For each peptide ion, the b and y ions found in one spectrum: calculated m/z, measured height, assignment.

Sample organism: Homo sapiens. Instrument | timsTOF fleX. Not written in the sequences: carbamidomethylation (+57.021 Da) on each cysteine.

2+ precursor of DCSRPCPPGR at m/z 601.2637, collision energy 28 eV
-----
- 232.1404 / 96 = y2
- 426.2459 / 100 = y4
- 586.2766 / 83 = y5
- 683.3293 / 73 = y6
- 776.2814 / 71 = b6
- 1027.4084 / 37 = b9
-----

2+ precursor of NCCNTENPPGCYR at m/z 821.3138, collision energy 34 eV
-----
- 275.0808 / 15 = b2
- 435.1115 / 24 = b3
- 498.2129 / 16 = y3
- 549.1544 / 14 = b4
- 555.2344 / 16 = y4
- 650.2021 / 42 = b5
- 652.2872 / 28 = y5
- 749.3399 / 100 = y6
- 779.2447 / 14 = b6
- 863.3829 / 37 = y7
- 893.2876 / 74 = b7
- 990.3404 / 13 = b8
- 992.4254 / 26 = y8
- 1093.4731 / 30 = y9
- 1207.5160 / 12 = y10
- 1304.4453 / 20 = b11
- 1367.5468 / 12 = y11
-----

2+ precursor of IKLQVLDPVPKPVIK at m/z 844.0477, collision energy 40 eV
-----
- 681.4658 / 85 = y6
- 695.4814 / 82 = b6
- 810.5084 / 69 = b7
- 877.5870 / 81 = y8
- 992.6139 / 81 = y9
- 1332.8250 / 100 = y12
-----